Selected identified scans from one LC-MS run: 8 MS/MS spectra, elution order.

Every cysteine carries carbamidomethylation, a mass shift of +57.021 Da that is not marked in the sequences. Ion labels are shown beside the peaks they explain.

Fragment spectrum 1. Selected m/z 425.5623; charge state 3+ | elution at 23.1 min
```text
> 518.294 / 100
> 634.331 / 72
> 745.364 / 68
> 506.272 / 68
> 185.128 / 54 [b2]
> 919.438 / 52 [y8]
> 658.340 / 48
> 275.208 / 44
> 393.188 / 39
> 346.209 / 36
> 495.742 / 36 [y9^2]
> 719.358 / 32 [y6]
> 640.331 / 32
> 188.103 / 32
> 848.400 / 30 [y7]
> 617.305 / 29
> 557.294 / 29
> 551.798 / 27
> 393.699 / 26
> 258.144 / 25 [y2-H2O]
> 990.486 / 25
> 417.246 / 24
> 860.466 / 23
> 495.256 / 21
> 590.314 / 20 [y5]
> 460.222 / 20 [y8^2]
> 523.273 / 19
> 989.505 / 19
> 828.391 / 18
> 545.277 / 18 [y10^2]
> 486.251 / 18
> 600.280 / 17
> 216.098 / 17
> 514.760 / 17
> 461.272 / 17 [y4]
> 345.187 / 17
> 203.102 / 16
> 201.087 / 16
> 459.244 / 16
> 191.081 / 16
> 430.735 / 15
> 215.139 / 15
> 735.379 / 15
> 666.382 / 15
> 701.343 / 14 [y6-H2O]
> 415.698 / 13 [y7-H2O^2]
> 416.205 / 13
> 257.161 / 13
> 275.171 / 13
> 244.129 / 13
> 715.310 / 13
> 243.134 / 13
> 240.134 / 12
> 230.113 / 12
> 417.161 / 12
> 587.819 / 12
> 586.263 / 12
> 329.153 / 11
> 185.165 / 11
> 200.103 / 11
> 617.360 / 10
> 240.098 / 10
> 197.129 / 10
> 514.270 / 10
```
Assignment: ALVAAEEEGKEK picked at isotope +1, very likely
Matched intensity: 21%
Neutral mass: 1273.665 Da (M+1 peak)

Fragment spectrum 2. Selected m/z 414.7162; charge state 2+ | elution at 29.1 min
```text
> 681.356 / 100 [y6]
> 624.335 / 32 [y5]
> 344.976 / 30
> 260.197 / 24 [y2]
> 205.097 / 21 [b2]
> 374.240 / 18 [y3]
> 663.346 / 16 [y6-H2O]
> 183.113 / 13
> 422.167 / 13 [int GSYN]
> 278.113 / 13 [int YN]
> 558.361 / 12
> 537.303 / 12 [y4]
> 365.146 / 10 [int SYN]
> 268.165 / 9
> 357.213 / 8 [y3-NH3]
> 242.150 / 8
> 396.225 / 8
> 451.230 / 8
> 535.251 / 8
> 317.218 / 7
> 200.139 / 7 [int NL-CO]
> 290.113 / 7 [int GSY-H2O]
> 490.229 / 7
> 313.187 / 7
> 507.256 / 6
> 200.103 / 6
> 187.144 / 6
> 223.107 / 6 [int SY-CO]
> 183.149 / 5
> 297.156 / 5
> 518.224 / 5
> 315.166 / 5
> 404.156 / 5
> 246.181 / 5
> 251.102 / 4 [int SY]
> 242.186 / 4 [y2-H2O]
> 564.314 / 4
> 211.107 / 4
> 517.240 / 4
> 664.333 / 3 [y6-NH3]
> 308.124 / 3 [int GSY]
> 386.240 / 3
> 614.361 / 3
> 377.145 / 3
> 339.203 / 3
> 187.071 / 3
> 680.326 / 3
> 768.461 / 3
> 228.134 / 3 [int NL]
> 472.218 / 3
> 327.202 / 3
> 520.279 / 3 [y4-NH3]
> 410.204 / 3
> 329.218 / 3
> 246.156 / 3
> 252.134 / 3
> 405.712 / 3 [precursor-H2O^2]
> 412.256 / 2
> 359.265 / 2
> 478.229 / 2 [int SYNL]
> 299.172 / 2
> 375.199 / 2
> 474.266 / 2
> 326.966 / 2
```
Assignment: FGSYNLK, near certain
Precursor mass error: +0.1 ppm
Matched intensity: 58%
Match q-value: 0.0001
Neutral mass: 827.418 Da

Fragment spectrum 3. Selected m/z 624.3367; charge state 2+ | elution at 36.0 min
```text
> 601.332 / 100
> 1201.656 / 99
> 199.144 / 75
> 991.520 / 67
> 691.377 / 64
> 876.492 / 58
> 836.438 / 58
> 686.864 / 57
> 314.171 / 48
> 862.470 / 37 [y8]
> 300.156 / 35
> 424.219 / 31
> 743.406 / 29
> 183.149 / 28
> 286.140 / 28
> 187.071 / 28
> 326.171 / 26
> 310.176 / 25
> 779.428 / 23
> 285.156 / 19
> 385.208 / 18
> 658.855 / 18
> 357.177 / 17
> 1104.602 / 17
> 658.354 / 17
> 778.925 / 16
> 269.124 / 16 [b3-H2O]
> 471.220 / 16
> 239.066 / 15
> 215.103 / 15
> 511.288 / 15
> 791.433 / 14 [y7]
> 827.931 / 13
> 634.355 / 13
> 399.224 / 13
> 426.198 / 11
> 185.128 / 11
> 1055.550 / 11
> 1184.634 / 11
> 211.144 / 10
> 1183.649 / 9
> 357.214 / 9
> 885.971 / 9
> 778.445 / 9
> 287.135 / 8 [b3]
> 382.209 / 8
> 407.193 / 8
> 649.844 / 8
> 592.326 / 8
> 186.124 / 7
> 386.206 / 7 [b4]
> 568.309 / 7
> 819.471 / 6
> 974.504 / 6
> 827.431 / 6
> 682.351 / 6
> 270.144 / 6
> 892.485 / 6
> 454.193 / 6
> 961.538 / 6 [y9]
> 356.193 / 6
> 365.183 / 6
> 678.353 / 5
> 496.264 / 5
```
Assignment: ATNVAVAEIMTK, very likely
Precursor mass error: -0.2 ppm
Matched intensity: 6%
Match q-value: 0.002
Neutral mass: 1246.659 Da
Likely also present: VVDALGNPIDGKGPINYK, 3+, precursor 624.01. Ions: b2 199.144, y2 310.176, b3 314.171, b4 385.208, y3 424.219, y5 634.355, y6 691.377, y7 819.471, y8 876.492, y9 991.520, y10 1104.602, y11 1201.656

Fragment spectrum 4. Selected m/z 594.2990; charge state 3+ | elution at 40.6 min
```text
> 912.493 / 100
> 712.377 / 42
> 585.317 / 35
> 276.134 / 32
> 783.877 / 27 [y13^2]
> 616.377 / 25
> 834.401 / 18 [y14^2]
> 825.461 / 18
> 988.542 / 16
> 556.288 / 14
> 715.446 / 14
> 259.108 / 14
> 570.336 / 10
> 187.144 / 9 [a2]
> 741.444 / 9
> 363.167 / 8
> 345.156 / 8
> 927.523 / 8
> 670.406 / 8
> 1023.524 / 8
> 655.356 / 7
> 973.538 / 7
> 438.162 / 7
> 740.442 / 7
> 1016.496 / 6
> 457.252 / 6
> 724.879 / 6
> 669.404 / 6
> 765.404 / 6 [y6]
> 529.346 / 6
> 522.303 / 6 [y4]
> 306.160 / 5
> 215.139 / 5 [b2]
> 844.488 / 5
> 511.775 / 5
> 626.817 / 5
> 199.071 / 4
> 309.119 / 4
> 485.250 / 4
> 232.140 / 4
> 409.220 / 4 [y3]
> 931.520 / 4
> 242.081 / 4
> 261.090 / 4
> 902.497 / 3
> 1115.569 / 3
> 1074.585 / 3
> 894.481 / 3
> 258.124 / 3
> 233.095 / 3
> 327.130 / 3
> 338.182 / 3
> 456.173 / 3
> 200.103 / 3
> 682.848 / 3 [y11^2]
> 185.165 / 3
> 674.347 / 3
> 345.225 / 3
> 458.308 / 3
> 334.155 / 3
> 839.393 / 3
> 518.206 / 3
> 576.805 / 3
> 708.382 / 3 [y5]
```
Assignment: LTSDRPSQMGWLFSR, very likely
Precursor mass error: +1.4 ppm
Matched intensity: 13%
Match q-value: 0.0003
Neutral mass: 1779.875 Da

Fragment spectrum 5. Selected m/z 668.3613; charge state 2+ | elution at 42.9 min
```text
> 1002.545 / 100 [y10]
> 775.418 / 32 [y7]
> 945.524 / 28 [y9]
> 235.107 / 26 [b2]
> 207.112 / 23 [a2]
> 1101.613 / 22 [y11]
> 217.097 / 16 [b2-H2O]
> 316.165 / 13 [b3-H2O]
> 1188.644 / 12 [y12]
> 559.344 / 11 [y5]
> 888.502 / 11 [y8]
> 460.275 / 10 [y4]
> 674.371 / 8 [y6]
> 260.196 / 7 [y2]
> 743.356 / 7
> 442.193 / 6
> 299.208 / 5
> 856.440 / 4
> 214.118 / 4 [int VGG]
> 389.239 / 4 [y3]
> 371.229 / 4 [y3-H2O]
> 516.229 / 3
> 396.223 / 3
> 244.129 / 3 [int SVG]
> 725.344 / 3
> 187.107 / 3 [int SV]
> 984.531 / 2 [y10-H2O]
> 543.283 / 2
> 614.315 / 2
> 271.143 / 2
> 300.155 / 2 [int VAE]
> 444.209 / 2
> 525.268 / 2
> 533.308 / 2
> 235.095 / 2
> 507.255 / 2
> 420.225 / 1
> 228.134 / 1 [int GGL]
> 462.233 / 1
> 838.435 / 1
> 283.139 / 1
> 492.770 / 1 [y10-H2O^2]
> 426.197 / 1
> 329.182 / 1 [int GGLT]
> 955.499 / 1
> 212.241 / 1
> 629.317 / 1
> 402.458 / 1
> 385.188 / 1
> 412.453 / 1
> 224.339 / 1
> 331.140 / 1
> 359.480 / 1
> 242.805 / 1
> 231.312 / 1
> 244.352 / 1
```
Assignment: FSVGGLTDVAEIK, near certain
Precursor mass error: -0.1 ppm
Matched intensity: 84%
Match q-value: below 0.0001
Neutral mass: 1334.708 Da

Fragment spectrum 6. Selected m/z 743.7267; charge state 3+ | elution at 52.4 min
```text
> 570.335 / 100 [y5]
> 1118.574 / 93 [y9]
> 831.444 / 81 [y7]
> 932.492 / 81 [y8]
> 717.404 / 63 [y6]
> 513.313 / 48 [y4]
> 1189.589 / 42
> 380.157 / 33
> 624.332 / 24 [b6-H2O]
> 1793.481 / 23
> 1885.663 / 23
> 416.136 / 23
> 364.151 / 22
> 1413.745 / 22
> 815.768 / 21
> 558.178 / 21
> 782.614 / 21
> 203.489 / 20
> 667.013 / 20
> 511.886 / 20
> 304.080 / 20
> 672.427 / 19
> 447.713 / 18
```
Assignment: EAQSLLIEGVAWTNFGPQLR, very likely
Precursor mass error: -0.3 ppm
Matched intensity: 57%
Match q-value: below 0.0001
Neutral mass: 2228.158 Da

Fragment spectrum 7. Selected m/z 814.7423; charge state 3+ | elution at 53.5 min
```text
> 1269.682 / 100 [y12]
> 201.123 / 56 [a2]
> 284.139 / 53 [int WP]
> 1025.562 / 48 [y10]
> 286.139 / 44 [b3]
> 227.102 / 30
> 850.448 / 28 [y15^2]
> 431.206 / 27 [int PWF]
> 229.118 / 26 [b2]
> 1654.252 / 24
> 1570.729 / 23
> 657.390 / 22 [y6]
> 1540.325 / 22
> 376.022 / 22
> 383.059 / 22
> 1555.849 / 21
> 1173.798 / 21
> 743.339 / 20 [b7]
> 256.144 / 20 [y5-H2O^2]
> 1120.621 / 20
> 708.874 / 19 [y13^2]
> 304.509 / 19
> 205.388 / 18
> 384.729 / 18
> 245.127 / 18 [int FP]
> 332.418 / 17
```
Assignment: DLGAAEWPWFPFPGVDKPSTPK, very likely
Precursor mass error: -0.2 ppm
Matched intensity: 63%
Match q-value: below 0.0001
Neutral mass: 2441.205 Da

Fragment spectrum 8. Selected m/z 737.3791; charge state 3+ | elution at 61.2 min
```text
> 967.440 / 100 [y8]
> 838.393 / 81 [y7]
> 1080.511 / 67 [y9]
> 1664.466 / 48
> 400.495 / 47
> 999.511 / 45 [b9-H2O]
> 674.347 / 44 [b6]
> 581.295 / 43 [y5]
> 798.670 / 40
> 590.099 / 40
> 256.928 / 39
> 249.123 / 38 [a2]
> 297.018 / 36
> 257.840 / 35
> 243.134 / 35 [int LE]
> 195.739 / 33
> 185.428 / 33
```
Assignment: FEGLQVLETLLEEQTDAFK, very likely
Precursor mass error: +0.0 ppm
Matched intensity: 56%
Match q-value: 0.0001
Neutral mass: 2209.115 Da

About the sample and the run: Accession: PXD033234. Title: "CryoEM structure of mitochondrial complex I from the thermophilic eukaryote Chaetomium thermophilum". Derived from Thermochaetoides thermophila. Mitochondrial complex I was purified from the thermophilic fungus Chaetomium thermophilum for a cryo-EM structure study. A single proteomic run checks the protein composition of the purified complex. Sample details: material: purified mitochondrial complex I. enzyme=trypsin. The mass spectrometer used was Orbitrap Fusion Lumos, with HCD as the fragmentation method.